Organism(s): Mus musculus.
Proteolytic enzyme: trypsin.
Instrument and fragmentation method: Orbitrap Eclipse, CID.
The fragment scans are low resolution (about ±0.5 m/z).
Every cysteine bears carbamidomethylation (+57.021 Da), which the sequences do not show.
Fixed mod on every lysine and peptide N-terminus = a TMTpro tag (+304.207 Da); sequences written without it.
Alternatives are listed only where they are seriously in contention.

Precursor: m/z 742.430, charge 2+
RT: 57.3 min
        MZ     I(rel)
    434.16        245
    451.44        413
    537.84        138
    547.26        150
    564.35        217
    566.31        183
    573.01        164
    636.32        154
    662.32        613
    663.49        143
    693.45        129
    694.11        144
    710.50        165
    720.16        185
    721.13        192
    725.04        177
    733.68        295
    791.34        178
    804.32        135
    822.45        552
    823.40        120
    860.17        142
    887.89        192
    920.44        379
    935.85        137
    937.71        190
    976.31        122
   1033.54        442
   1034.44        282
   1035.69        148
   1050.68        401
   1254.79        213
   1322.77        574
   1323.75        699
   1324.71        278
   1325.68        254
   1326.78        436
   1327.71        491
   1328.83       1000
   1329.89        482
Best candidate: ELDEEIK, weak / EIDEELK, weak
Fragment annotation (first sequence): 662.32 is b3, 822.45 is y4, 1033.54 is b6, 451.44 is y1, 1050.68 is y6, 920.44 is b5, 733.68 is precursor-H2O^2+, 1034.44 is b6 iso1, 434.16 is b1, 564.35 is y2, 791.34 is b4, 547.26 is b2, 663.49 is b3 iso1, 693.45 is y3, 823.40 is y4 iso1